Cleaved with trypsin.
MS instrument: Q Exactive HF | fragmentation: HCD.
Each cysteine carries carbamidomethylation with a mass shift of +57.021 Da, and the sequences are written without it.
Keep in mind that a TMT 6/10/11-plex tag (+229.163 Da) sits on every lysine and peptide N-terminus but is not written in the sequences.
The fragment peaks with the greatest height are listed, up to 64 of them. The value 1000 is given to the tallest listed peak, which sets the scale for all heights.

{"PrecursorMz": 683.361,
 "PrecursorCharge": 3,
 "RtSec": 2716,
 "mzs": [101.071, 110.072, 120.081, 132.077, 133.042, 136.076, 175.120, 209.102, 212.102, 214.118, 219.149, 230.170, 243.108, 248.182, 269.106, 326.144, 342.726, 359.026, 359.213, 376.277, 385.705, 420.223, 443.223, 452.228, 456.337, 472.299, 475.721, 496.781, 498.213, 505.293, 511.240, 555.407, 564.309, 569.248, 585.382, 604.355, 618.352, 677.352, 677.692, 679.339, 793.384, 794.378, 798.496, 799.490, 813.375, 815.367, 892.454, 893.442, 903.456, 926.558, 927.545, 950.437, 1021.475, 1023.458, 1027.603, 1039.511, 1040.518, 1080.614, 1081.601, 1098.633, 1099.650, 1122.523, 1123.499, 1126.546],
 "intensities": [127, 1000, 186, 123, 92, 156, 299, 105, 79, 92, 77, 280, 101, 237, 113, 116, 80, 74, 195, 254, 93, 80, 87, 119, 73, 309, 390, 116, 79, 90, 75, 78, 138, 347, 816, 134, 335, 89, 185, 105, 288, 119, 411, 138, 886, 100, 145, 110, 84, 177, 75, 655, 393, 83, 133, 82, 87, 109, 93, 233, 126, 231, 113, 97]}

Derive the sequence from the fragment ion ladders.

The neutral mass calculated from the precursor m/z 683.361 and charge 3+ is 2047.061 Da.

The y series is read from the C-terminus and starts from water plus a proton (19.018):
y1 175.120: +156.102 = R
y3 498.213: +323.093 = possibly C(+57.02) + Y
y4 569.248: +71.035 = A
y6 813.375: +244.127 = possibly F + P, or L/I + M
y7 950.437: +137.062 = H
y8 1021.475: +71.038 = A
y9 1122.523: +101.048 = T
The gap from the last y ion to the whole peptide (MH+) is 925.55, which corresponds to a stretch that the mass alone does not identify

b ladder as read from the N-terminus, with a proton (1.007) as the base:
b1 359.213: +358.206 = E with the terminal +229.16
b2 472.299: +113.086 = L/I
b3 585.382: +113.083 = L/I
b5 798.496: +213.114 = possibly G + R, or N + V
b6 926.558: +128.062 = Q
b7 1027.603: +101.045 = T
b8 1098.633: +71.030 = A

So far the sequence reads ELL[gap 213.114]QTAH[gap 244.127]A[gap 323.093]R, with masses in place of the unread parts. L = Leu or Ile.

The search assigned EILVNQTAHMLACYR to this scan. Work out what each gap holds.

VN weighs 213.111, for the gap of 213.114.
ML weighs 244.125, for the gap of 244.127.
C(cam)Y weighs 323.094, for the gap of 323.093.
Calculated mass 2047.055 Da; observed 2047.061 Da.

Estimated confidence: 99%
Ions assigned: 110.07: immonium H | 813.38: y6 | 585.38: b3 | 950.44: y7 | 798.50: b5 | 1021.48: y8 | 475.72: y7++ | 569.25: y4 | 618.35: b9++ | 472.30: b2 | 175.12: y1 | 230.17: cleaved tag | 1098.63: b8 | 1122.52: y9 | 359.21: b1 | 677.69: parent-NH3+++ | 926.56: b6 | 136.08: immonium Y | 1027.60: b7 | 101.07: immonium Q | 269.11: internal-HM | 209.10: internal-AH | 243.11: internal-NQ | 1081.60: b8-NH3 | 133.04: immonium C(cam) | 214.12: internal-VN | 677.35: parent-H2O+++ | 443.22: internal-VNQT | 498.21: y3 | 511.24: y8++